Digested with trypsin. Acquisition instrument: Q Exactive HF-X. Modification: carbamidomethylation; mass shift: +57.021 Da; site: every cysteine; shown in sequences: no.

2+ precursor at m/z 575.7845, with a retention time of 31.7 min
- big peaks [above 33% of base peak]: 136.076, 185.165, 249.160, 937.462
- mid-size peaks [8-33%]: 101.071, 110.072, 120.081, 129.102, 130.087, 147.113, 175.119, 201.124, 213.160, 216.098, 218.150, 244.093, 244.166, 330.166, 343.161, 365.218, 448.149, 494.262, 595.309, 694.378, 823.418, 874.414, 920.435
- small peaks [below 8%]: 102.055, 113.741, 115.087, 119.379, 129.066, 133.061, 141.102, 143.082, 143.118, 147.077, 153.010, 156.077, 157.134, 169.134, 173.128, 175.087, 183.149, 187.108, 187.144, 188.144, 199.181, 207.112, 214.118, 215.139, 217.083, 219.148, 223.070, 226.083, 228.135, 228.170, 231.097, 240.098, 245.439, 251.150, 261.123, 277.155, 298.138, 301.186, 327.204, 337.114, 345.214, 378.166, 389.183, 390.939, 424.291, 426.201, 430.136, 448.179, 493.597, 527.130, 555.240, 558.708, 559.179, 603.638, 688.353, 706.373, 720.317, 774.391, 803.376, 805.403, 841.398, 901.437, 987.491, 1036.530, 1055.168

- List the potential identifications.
  YLADDLDTPK - confident

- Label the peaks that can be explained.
  y_1-H2O = 129.102; y_1-NH3 = 130.087; Y immonium = 136.076; y_1 = 147.113; y_2 = 244.166; a_2 = 249.160; b_2 = 277.155; y_3-H2O = 327.204; int LDT = 330.166; y_3 = 345.214; y_6 = 688.353; y_7 = 803.376; y_8 = 874.414